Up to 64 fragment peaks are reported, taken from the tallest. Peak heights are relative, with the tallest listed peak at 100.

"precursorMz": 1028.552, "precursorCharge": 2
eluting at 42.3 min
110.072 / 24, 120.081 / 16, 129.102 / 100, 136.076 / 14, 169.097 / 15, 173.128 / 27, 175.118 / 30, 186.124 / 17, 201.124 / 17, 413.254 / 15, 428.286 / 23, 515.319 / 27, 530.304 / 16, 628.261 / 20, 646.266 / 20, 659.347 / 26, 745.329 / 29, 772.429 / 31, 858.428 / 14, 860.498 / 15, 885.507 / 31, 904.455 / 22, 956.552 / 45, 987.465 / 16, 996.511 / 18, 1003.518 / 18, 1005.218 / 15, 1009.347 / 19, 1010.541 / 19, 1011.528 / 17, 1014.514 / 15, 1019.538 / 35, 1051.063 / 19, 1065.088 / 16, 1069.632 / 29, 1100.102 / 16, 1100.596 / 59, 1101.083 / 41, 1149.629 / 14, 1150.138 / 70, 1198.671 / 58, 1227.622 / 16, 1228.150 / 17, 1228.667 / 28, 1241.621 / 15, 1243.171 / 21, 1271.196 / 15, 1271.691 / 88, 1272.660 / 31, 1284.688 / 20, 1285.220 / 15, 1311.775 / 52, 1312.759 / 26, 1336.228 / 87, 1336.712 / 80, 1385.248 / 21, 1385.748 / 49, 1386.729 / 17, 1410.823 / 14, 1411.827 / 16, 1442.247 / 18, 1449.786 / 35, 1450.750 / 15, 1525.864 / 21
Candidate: EASDKDVLELALIENLQR (99%)
Modifications: none; Formula: C88H150N24O32; Calculated mass: 2055.0848 Da; Share of listed intensity explained: 29%; Cleavages seen: 11 of 17; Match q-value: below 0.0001; Residues the ladder does not order: E1-K5, N15-Q17
Fragment annotation:
110.072 / 24 (?), 120.081 / 16 (?), 129.102 / 100 (?), 136.076 / 14 (?), 169.097 / 15 (?), 173.128 / 27 (?), 175.118 / 30 (y1), 186.124 / 17 (?), 201.124 / 17 (?), 413.254 / 15 (?), 428.286 / 23 (?), 515.319 / 27 (?), 530.304 / 16 (y4), 628.261 / 20 (b6-H2O), 646.266 / 20 (b6), 659.347 / 26 (y5), 745.329 / 29 (b7), 772.429 / 31 (y6), 858.428 / 14 (b8), 860.498 / 15 (?), 885.507 / 31 (y7), 904.455 / 22 (?), 956.552 / 45 (y8), 987.465 / 16 (b9), 996.511 / 18 (?), 1003.518 / 18 (?), 1005.218 / 15 (?), 1009.347 / 19 (?), 1010.541 / 19 (?), 1011.528 / 17 (?), 1014.514 / 15 (?), 1019.538 / 35 (prec-H2O++), 1051.063 / 19 (?), 1065.088 / 16 (?), 1069.632 / 29 (y9), 1100.102 / 16 (?), 1100.596 / 59 (?), 1101.083 / 41 (?), 1149.629 / 14 (?), 1150.138 / 70 (?), 1198.671 / 58 (y10), 1227.622 / 16 (?), 1228.150 / 17 (?), 1228.667 / 28 (?), 1241.621 / 15 (?), 1243.171 / 21 (?), 1271.196 / 15 (?), 1271.691 / 88 (?), 1272.660 / 31 (?), 1284.688 / 20 (b12), 1285.220 / 15 (?), 1311.775 / 52 (y11), 1312.759 / 26 (?), 1336.228 / 87 (?), 1336.712 / 80 (?), 1385.248 / 21 (?), 1385.748 / 49 (?), 1386.729 / 17 (?), 1410.823 / 14 (y12), 1411.827 / 16 (y12 13C), 1442.247 / 18 (?), 1449.786 / 35 (?), 1450.750 / 15 (?), 1525.864 / 21 (y13)

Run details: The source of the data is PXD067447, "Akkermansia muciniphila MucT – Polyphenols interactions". The origin of the sample is Akkermansia muciniphila ATCC BAA-835. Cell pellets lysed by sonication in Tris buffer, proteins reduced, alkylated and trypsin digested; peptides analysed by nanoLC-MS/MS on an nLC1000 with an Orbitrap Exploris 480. Conditions of this sample: strain: MucT (ATCC BAA-835); material: cells; medium: basal medium; treatment: vehicle control; time: 12 h. Protease for the digest: trypsin. Run on Orbitrap Exploris 480, fragmented with HCD.